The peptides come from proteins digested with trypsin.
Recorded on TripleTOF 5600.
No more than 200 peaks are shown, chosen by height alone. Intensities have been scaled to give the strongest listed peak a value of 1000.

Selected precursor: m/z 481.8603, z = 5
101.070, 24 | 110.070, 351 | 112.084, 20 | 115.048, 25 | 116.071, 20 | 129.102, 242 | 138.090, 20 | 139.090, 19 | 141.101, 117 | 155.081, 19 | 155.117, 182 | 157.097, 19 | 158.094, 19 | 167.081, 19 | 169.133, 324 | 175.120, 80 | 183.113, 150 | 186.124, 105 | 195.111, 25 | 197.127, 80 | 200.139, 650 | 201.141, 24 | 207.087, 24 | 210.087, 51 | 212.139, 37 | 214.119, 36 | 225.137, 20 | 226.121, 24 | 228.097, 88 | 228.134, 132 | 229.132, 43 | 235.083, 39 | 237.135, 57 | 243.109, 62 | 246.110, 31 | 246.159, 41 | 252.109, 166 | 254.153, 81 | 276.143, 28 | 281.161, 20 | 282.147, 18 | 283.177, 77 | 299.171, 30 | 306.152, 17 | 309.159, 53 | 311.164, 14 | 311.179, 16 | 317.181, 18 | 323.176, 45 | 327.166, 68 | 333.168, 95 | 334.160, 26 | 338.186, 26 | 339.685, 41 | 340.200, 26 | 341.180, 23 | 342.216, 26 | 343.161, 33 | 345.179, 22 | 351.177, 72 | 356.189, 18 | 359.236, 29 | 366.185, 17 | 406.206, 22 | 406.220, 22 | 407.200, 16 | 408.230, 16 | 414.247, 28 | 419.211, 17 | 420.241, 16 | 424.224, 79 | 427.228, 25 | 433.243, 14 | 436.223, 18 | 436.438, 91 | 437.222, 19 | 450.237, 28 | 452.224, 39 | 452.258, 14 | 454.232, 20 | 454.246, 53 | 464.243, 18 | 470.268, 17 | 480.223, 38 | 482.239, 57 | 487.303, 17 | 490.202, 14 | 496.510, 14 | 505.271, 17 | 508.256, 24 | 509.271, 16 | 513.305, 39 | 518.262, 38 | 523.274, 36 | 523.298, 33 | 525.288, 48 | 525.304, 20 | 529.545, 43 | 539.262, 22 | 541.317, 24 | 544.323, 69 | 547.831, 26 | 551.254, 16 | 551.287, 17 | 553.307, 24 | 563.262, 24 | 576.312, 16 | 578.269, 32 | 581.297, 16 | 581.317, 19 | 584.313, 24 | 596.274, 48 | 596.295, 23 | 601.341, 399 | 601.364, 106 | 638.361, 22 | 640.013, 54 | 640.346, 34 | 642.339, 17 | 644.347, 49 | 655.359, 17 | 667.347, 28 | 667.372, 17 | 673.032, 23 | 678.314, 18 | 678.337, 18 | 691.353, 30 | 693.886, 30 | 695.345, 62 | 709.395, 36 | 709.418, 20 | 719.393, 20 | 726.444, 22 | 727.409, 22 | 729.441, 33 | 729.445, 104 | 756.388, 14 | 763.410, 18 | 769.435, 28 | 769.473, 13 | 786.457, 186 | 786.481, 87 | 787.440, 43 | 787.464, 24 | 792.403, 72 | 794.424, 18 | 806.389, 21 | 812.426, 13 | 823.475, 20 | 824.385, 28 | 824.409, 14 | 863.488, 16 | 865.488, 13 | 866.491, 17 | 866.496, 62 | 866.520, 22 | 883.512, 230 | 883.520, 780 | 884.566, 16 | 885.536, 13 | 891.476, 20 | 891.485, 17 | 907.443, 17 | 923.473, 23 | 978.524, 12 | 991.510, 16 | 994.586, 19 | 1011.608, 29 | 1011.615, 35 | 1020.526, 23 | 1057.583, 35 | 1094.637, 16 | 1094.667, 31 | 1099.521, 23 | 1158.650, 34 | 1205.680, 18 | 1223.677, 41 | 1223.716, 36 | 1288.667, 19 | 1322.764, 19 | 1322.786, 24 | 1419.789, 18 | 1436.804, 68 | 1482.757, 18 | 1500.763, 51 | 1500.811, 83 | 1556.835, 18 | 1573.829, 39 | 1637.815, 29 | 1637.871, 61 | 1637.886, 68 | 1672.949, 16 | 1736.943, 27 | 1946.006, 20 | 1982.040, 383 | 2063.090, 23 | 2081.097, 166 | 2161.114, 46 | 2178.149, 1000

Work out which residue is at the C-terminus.
Arginine, symbol R.

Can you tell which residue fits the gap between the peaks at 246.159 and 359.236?
Peak-to-peak difference 113.077; matches leucine or isoleucine (L/I), residue mass 113.084.

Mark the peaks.
101.070 Imm-Q, 110.070 Imm-H, 129.102 int(VG-CO), 155.081 int(PG), 157.097 int(VG), 158.094 y(1)-NH3, 175.120 y(1), 186.124 int(GK), 200.139 a(2), 201.141 a(2) 13C, 214.119 int(NV), 228.097 int(GST-H2O), 228.134 b(2), 229.132 y(2)-NH3, 237.135 int(VH), 243.109 int(GGQ), 246.110 int(GST), 246.159 y(2), 252.109 int(HN), 254.153 int(PVG), 283.177 int(KPG), 299.171 int(GQL), 338.186 int(TVH), 340.200 int(PGKG), 342.216 y(3)-NH3, 343.161 int(NVE), 345.179 int(VGST), 351.177 int(VHN), 359.236 y(3), 436.438 y(21)^5, 452.224 int(TVHN), 470.268 y(4)-NH3, 480.223 int(HNVE), 487.303 y(4), 490.202 int(NVEM(+15.99)), 508.256 b(14)^3, 544.323 y(5), 551.287 b(6)-NH3, 584.313 y(6)-NH3, 601.341 y(6), 642.339 y(18)^3, 644.347 y(12)^2, 693.886 y(13)^2, 729.441 y(7), 769.435 y(8)-NH3, 786.457 y(8), 787.464 y(8) 13C, 866.496 y(9)-NH3, 883.512 y(9), 991.510 y(19)^2, 994.586 y(10)-NH3, 1011.608 y(10), 1158.650 y(11), 1322.764 y(13)-CH4SO, 1436.804 y(14)-CH4SO, 1500.811 y(14), 1637.871 y(15), 1736.943 y(16), 1982.040 y(19), 2063.090 y(20)-H2O, 2081.097 y(20), 2161.114 y(21)-NH3, 2178.149 y(21)

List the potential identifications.
NIPVGSTVHNVEM(+15.99)KPGKGGQLAR, 99%